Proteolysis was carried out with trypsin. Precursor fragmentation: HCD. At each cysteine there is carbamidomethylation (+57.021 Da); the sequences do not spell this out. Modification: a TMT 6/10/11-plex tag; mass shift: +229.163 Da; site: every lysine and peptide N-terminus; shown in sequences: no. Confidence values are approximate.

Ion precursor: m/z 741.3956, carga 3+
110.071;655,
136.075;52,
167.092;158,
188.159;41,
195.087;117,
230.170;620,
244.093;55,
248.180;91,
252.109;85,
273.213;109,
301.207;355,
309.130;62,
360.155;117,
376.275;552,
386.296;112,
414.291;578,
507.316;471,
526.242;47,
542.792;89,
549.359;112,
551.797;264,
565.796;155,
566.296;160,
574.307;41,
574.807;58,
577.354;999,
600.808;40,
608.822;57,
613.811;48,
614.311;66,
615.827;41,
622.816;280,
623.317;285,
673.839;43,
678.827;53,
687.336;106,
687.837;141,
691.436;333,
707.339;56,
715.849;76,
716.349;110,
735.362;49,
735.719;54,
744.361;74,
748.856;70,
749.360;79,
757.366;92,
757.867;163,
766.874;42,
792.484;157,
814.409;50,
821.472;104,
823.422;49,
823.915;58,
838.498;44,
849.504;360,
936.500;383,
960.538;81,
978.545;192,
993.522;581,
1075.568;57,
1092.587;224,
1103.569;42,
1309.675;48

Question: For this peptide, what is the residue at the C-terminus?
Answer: Lysine (K)

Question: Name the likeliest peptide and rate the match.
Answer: AIYPFDGHNEGTLAMK
Confidence: high
Alternatives: none

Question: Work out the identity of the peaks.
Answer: 110.071 is imm. H | 136.075 is imm. Y | 167.092 is GH-CO internal | 195.087 is GH internal | 230.170 is tag ion | 244.093 is NE internal | 252.109 is HN internal | 273.213 is a1 | 301.207 is b1 | 309.130 is GHN internal | 360.155 is PFD internal | 376.275 is y1 | 386.296 is a2 | 414.291 is b2 | 507.316 is y2 | 549.359 is a3 | 565.796 is b8²⁺ | 566.296 is b8²⁺ isotope | 577.354 is b3 | 613.811 is b9-H2O²⁺ | 614.311 is b9-H2O²⁺ isotope | 622.816 is b9²⁺ | 623.317 is b9²⁺ isotope | 678.827 is b10-NH3²⁺ | 687.336 is b10²⁺ | 687.837 is b10²⁺ isotope | 691.436 is y4 | 707.339 is b11-NH3²⁺ | 715.849 is b11²⁺ | 716.349 is b11²⁺ isotope | 735.719 is prec-NH3³⁺ | 757.366 is b12-H2O²⁺ | 757.867 is b12-H2O²⁺ isotope | 792.484 is y5 | 821.472 is b5 | 849.504 is y6 | 936.500 is b6 | 960.538 is y7-H2O | 978.545 is y7 | 993.522 is b7 | 1075.568 is y8-NH3 | 1092.587 is y8

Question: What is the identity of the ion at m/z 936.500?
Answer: The ion at m/z 936.500 is b6, corresponding to the first 6 residues (AIYPFD), charge 1+.

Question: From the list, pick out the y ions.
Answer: y1, y2, y4, y5, y6, y7 and y8.

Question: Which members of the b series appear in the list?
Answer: b1, b2, b3, b5, b6, b7, b8, b9, b10 and b11.

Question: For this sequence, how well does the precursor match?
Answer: Theoretical m/z = 741.3942, thus error = +1.9 ppm.